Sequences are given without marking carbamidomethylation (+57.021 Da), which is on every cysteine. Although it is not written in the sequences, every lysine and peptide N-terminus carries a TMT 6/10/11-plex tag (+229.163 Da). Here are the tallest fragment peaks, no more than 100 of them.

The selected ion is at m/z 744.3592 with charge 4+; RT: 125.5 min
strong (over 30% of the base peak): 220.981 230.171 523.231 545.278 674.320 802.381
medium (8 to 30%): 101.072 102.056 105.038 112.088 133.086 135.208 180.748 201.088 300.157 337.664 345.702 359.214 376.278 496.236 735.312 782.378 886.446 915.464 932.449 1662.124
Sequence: EADEQLVAEVIEKCS[Phospho]PDTCSR
Reliability: 0.90
Formula: C114[13C]8H203N30[15N]2O47PS2
Calculated mass: 2973.3866 Da
Precursor mass error: +7.1 ppm
Intensity explained: 72%
Cleavages seen: 7 of 20
Identified fragments:
ion	m/z
imm Q	101.072
imm E	102.056
imm R-NH3	112.088
int. AE	201.088
cleaved tag	230.171
int. VAE	300.157
b1	359.214
y4	523.231
b3	545.278
b4	674.320
y6	735.312
y11-H3PO4++	782.378
b5	802.381
b6	915.464

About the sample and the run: Biological source: Mus musculus. Experimental condition: method: TMT labelled, phosphopeptide enrichment, LC-MS/MS. Digestion was done with trypsin. Fragmentation was done with HCD.